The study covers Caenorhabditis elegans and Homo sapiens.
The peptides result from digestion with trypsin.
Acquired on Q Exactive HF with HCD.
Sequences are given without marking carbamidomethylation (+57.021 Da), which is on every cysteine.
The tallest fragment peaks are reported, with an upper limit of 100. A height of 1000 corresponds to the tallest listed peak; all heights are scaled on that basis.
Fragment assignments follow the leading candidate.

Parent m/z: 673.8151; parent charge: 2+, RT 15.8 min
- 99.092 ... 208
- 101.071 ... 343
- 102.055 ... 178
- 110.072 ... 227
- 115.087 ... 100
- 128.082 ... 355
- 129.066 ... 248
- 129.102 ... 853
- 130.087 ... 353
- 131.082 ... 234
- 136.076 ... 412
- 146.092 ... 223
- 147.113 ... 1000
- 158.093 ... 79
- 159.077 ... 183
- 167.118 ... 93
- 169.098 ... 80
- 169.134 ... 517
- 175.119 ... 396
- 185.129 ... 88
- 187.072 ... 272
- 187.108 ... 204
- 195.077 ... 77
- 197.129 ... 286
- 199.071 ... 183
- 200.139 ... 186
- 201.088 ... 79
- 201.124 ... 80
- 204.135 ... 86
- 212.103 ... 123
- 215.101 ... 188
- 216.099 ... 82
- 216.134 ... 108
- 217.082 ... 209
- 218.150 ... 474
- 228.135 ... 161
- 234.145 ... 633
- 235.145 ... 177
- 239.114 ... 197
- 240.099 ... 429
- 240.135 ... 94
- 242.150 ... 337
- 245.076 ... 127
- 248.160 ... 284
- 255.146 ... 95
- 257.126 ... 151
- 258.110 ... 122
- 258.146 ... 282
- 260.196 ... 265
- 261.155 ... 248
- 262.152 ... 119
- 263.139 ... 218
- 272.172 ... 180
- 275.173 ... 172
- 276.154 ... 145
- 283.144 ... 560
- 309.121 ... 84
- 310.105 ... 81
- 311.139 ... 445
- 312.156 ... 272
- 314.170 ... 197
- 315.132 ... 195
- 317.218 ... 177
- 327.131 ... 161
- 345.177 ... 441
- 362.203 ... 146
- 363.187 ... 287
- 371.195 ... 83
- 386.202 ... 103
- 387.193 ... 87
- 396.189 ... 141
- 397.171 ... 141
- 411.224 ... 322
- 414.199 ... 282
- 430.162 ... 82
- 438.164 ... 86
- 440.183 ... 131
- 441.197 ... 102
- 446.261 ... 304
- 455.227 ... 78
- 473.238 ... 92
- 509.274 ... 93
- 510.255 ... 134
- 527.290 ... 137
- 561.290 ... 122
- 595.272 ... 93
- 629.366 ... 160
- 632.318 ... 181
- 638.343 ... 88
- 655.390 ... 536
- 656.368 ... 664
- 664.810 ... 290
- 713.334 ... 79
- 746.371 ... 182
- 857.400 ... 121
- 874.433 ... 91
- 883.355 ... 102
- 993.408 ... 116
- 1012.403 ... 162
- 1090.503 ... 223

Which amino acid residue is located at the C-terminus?
Lysine (K)

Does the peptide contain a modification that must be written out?
No, there is none to report.

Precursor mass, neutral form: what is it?
1345.616 Da [(m/z − 1.00728) × 2].

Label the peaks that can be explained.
{"147.113": "y1", "218.150": "y2", "317.218": "y3", "446.261": "y4", "561.290": "y5", "632.318": "y6", "746.371": "y7", "874.433": "y8", "1090.503": "y10", "257.126": "b2", "129.102": "y1-H2O", "130.087": "y1-NH3", "200.139": "y2-H2O", "201.124": "y2-NH3", "857.400": "y8-NH3", "239.114": "b2-H2O", "240.099": "b2-NH3", "327.131": "b3-NH3", "883.355": "b8-H2O", "1012.403": "b9-H2O", "101.071": "a1", "664.810": "precursor-H2O++", "102.055": "imm E"}

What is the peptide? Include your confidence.
- QQSEQNADEVAK | 0.99